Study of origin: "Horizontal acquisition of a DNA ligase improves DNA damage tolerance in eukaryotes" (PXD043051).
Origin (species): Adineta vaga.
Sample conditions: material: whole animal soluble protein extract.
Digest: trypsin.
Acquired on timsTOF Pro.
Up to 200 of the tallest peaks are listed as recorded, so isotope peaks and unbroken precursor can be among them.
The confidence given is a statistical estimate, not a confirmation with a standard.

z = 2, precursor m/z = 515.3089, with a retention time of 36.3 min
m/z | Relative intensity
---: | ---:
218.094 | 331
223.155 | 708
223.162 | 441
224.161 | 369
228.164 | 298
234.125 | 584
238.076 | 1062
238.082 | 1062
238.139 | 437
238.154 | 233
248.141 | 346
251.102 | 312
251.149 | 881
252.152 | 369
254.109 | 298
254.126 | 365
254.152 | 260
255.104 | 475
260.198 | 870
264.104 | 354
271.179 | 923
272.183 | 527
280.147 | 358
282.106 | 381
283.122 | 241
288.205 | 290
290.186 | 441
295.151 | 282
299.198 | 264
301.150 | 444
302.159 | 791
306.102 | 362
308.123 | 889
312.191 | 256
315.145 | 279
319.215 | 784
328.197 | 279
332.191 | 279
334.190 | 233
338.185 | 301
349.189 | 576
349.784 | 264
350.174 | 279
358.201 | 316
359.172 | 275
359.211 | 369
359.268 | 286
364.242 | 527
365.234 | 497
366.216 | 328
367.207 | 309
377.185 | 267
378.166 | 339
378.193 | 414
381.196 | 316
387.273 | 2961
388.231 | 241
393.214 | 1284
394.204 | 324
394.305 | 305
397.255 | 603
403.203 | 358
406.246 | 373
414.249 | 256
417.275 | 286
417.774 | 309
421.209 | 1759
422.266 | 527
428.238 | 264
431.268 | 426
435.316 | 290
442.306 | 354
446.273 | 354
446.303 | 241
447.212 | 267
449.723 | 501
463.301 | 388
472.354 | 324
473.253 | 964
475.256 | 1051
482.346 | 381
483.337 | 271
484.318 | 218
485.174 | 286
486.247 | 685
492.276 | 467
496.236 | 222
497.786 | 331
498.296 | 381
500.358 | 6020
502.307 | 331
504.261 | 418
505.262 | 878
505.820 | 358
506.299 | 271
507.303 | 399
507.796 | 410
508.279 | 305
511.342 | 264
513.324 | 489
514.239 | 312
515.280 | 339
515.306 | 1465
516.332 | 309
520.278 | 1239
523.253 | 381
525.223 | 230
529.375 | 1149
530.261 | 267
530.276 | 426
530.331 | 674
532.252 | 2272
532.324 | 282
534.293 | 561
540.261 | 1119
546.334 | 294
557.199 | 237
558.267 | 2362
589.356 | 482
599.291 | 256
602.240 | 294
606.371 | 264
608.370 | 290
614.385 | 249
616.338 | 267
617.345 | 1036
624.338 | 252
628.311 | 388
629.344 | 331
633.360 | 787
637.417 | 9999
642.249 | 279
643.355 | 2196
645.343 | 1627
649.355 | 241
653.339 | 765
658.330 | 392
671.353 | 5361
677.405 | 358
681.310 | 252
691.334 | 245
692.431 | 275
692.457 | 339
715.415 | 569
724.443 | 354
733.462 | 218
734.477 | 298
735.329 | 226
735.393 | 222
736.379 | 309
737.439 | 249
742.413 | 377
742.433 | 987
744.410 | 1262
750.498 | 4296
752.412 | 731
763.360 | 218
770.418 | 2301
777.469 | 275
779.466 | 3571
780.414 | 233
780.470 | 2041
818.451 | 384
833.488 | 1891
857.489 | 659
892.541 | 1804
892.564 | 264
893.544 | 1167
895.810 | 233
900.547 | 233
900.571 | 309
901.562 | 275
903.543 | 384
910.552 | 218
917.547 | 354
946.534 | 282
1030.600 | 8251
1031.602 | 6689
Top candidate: HLSYGLVLK
Confidence: firm, 99%
Close rivals: none found
Mods: none | Mass error: +1.3 ppm | Share of listed intensity explained: 25% | Bond coverage: 7 of 8 | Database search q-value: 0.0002 | Precursor neutral mass: 1028.603 Da | Order not shown by the fragments: L8-K9
Ion assignments:
- a2, 223.155
- y4-NH3^2, 228.164
- b2, 251.149
- b2 isotope, 252.152
- y2, 260.198
- SYG internal, 308.123
- b3, 338.185
- y3, 359.268
- LSYG internal, 421.209
- y4, 472.354
- precursor-H2O^2, 506.299
- precursor^2, 515.306
- y5, 529.375
- a5, 530.276
- b5-H2O, 540.261
- b5, 558.267
- a6, 643.355
- b6-H2O, 653.339
- b6, 671.353
- y6, 692.431
- b7-H2O, 752.412
- b7, 770.418
- y7, 779.466
- y7 isotope, 780.470
- y8, 892.541
- y8 isotope, 893.544